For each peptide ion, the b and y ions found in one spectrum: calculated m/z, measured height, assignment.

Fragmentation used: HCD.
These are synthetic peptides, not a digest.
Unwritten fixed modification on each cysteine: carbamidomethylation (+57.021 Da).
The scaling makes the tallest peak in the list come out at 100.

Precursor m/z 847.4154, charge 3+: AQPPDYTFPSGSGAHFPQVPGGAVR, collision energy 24
175.119 | 2 = y1
200.103 | 52 = b2
297.156 | 5 = b3
394.208 | 1 = b4
440.754 | 7 = y9^2+
459.267 | 1 = y5
514.288 | 4 = y10^2+
556.320 | 14 = y6
582.817 | 6 = y11^2+
618.336 | 1 = y12^2+
646.847 | 1 = y13^2+
655.389 | 2 = y7
672.299 | 3 = b6
690.363 | 1 = y14^2+
718.873 | 1 = y15^2+
762.389 | 1 = y16^2+
773.346 | 2 = b7
783.447 | 2 = y8
810.916 | 21 = y17^2+
880.500 | 57 = y9
884.450 | 8 = y18^2+
920.415 | 2 = b8
934.974 | 9 = y19^2+
1016.505 | 8 = y20^2+
1027.568 | 8 = y10
1074.019 | 5 = y21^2+
1122.545 | 27 = y22^2+
1164.627 | 1 = y11
1171.072 | 100 = y23^2+
1620.824 | 1 = y17

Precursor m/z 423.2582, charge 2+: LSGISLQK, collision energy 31
147.113 | 22 = y1
201.123 | 30 = b2
258.145 | 19 = b3
275.171 | 17 = y2
371.229 | 4 = b4
388.255 | 9 = y3
458.261 | 4 = b5
475.287 | 27 = y4
588.372 | 7 = y5
645.393 | 63 = y6
732.425 | 100 = y7

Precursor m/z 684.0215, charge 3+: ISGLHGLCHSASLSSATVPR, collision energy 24
175.119 | 12 = y1
201.123 | 19 = b2
258.145 | 8 = b3
272.166 | 25 = y5^2+
272.172 | 25 = y2
371.240 | 6 = y3
472.288 | 27 = y4
488.245 | 33 = b9^2+
508.288 | 16 = b5
531.761 | 45 = b10^2+
543.325 | 23 = y5
567.280 | 63 = b11^2+
606.820 | 13 = y12^2+
610.796 | 72 = b12^2+
630.357 | 51 = y6
667.338 | 54 = b13^2+
686.836 | 9 = y13^2+
710.854 | 43 = b14^2+
717.389 | 100 = y7
754.370 | 18 = b15^2+
771.888 | 49 = y15^2+
789.888 | 25 = b16^2+
830.473 | 23 = y8
838.424 | 10 = b8
840.412 | 53 = b17^2+
840.418 | 53 = y16^2+
917.505 | 71 = y9
925.471 | 20 = y18^2+
968.987 | 9 = y19^2+
975.483 | 6 = b9
988.542 | 29 = y10
1075.574 | 19 = y11

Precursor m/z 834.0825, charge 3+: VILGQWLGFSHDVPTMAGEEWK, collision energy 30
147.113 | 10 = y1
213.160 | 100 = b2
326.244 | 6 = b3
333.192 | 30 = y2
524.742 | 12 = y9^2+
648.299 | 22 = y5
700.319 | 6 = y12^2+
719.336 | 23 = y6
845.880 | 35 = y15^2+
850.376 | 13 = y7
902.422 | 22 = y16^2+
951.424 | 10 = y8
995.462 | 41 = y17^2+
1048.477 | 98 = y9
1088.002 | 63 = y19^2+
1144.544 | 58 = y20^2+
1147.545 | 18 = y10
1262.572 | 12 = y11
1399.631 | 9 = y12
1486.663 | 10 = y13
1690.753 | 5 = y15

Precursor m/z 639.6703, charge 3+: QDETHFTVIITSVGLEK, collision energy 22
147.113 | 5 = y1
244.093 | 5 = b2
367.208 | 13 = y7^2+
423.750 | 18 = y8^2+
430.183 | 13 = b7^2+
446.261 | 12 = y4
479.717 | 34 = b8^2+
480.292 | 11 = y9^2+
536.259 | 50 = b9^2+
545.329 | 13 = y5
592.801 | 14 = b10^2+
632.361 | 42 = y6
643.325 | 12 = b11^2+
733.409 | 100 = y7
821.428 | 6 = b15^2+
846.493 | 69 = y8
894.973 | 6 = y16^2+
958.427 | 32 = b8
959.577 | 28 = y9
1071.510 | 28 = b9

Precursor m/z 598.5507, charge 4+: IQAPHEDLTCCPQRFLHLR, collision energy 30
175.119 | 7 = y1
242.150 | 21 = b2
274.153 | 2 = b5^2+
313.187 | 5 = b3
425.262 | 1 = y3
496.583 | 1 = y11^3+
533.817 | 11 = y8^2+
613.832 | 7 = y9^2+
656.314 | 4 = b16^3+
661.321 | 100 = y15^3+
693.672 | 68 = y16^3+
693.848 | 19 = y10^2+
717.351 | 46 = y17^3+
744.372 | 23 = y11^2+
760.037 | 12 = y18^3+
800.914 | 22 = y12^2+
858.427 | 36 = y13^2+
922.948 | 46 = y14^2+
991.478 | 17 = y15^2+
1040.004 | 18 = y16^2+

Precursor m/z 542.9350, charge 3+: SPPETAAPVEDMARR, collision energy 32
175.119 | 5 = y1
185.092 | 11 = b2
267.152 | 2 = y4^2+
282.145 | 1 = b3
324.666 | 1 = y5^2+
487.248 | 6 = y8^2+
522.766 | 4 = y9^2+
533.298 | 5 = y4
558.285 | 7 = y10^2+
608.809 | 22 = y11^2+
648.325 | 2 = y5
673.330 | 14 = y12^2+
721.856 | 100 = y13^2+
777.367 | 1 = y6
876.436 | 1 = y7
973.488 | 4 = y8
1044.526 | 1 = y9

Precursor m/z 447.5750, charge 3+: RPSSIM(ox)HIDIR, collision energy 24
175.119 | 12 = y1
288.203 | 100 = y2
327.190 | 11 = y5^2+
341.193 | 8 = b3
344.676 | 6 = b6^2+
400.708 | 6 = y6^2+
403.230 | 25 = y3
413.205 | 28 = b7^2+
428.225 | 13 = b4
469.747 | 8 = b8^2+
516.314 | 24 = y4
527.261 | 88 = b9^2+
541.309 | 28 = b5
583.803 | 2 = b10^2+
592.808 | 6 = y10^2+
653.373 | 24 = y5
688.345 | 20 = b6
800.408 | 3 = y6
825.404 | 4 = b7

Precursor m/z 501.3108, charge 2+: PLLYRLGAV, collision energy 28
118.086 | 3 = y1
189.123 | 1 = y2
211.144 | 35 = b2
246.145 | 1 = y3
322.200 | 1 = b5^2+
324.228 | 6 = b3
359.229 | 1 = y4
378.742 | 1 = b6^2+
396.242 | 1 = y7^2+
407.253 | 2 = b7^2+
442.771 | 4 = b8^2+
452.784 | 1 = y8^2+
487.292 | 1 = b4
515.330 | 5 = y5
643.393 | 2 = b5
678.393 | 35 = y6
756.477 | 1 = b6
791.477 | 100 = y7
813.498 | 2 = b7
884.535 | 5 = b8
904.561 | 39 = y8